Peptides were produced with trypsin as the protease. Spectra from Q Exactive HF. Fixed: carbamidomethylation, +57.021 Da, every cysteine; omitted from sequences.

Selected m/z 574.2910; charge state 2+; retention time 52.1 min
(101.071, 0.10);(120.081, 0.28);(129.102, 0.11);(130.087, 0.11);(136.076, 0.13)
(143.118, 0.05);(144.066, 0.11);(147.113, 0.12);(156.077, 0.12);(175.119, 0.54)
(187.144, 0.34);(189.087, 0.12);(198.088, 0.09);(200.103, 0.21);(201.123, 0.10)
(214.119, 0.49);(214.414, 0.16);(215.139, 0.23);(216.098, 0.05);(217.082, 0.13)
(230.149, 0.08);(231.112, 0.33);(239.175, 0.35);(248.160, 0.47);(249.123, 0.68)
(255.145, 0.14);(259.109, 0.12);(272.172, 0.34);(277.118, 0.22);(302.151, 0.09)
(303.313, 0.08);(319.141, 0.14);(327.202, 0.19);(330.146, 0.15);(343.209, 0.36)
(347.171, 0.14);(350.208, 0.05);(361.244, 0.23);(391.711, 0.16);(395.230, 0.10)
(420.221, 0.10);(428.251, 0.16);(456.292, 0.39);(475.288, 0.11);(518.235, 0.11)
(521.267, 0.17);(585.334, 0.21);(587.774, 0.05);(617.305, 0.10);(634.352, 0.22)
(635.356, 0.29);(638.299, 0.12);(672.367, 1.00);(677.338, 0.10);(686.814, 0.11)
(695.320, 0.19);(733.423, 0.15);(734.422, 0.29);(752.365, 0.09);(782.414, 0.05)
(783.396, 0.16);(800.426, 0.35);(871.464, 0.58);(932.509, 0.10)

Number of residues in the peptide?
Number of residues: 10.

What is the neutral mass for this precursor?
1146.567 Da, which is the difference m/z − 1.00728 multiplied by 2.

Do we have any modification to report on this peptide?
No.

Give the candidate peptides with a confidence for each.
EFAQSEIAPR
Posterior probability: 0.99

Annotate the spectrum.
y1+ +R at 175.119 | y2+ +P at 272.172 | y3+ +A at 343.209 | y4+ +I at 456.292 | y5+ +E at 585.334 | y6+ +S at 672.367 | y7+ +Q at 800.426 | y8+ +A at 871.464 | b2+ +EF at 277.118 | y2-NH3+ at 255.145 | y7-H2O+ at 782.414 | y7-NH3+ at 783.396 | y7-H2O++ at 391.711 | b2-H2O+ at 259.109 | b3-H2O+ at 330.146 | a2+ at 249.123 | internal-SE-CO at 189.087 | internal-QS-H2O at 198.088 | internal-AQ at 200.103 | internal-QS at 216.098 | internal-SE at 217.082 | internal-FAQ at 347.171 | Imm-Q at 101.071 | Imm-F at 120.081